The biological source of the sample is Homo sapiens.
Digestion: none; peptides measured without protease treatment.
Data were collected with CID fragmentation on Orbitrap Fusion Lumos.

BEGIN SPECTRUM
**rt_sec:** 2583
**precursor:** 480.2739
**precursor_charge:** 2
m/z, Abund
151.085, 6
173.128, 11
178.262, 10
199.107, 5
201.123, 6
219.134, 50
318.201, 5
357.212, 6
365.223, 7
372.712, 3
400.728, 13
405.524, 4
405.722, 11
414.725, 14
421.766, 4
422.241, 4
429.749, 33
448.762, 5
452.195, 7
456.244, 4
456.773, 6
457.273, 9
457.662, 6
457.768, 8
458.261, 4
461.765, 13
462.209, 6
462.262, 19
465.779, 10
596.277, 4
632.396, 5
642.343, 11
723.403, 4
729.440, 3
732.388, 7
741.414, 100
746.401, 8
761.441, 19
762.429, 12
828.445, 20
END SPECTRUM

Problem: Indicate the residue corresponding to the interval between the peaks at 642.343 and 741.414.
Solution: A gap of 99.071 fits valine (V), residue mass 99.068.

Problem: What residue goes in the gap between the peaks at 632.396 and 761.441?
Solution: Delta = 129.045; match: glutamate (E) (residue mass 129.043).

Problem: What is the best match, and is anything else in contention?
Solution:
* TPEKSVVSL	0.99

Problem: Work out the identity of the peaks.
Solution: 219.134 y2, 318.201 y3, 632.396 y6, 761.441 y7, 429.749 y8^2, 199.107 b2, 456.244 b4, 642.343 b6, 741.414 b7, 828.445 b8, 414.725 b8^2, 201.123 y2-H2O, 372.712 y7-NH3^2, 723.403 b7-H2O, 405.722 b8-H2O^2

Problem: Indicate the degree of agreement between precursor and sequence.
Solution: The computed m/z is 480.2740; the error is therefore -0.3 ppm.